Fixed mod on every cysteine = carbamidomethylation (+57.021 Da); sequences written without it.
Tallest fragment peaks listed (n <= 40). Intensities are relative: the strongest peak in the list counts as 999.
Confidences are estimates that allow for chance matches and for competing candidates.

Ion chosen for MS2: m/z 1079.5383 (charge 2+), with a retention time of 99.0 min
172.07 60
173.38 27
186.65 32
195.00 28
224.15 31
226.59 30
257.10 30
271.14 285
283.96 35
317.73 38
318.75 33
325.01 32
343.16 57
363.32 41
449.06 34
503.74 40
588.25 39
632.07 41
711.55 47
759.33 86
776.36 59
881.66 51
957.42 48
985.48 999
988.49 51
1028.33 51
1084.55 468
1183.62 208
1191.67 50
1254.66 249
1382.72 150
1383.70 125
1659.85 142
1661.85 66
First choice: NGVVENYQAVVPSTWNAGPR
Reliability: 0.90
Modified residues: none | Intensity explained: 70% | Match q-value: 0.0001
Labelled peaks:
172.07 60 b(2)
173.38 27 n/a
186.65 32 n/a
195.00 28 n/a
224.15 31 n/a
226.59 30 n/a
257.10 30 n/a
271.14 285 b(3)
283.96 35 n/a
317.73 38 n/a
318.75 33 n/a
325.01 32 n/a
343.16 57 internal VEN
363.32 41 n/a
449.06 34 n/a
503.74 40 n/a
588.25 39 n/a
632.07 41 n/a
711.55 47 n/a
759.33 86 b(7)-NH3
776.36 59 b(7)
881.66 51 n/a
957.42 48 n/a
985.48 999 y(9)
988.49 51 n/a
1028.33 51 n/a
1084.55 468 y(10)
1183.62 208 y(11)
1191.67 50 n/a
1254.66 249 y(12)
1382.72 150 y(13)
1383.70 125 n/a
1659.85 142 n/a
1661.85 66 n/a

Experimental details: Recorded for this sample: organism: Helicobacter pylori. Proteins were cut into peptides with trypsin.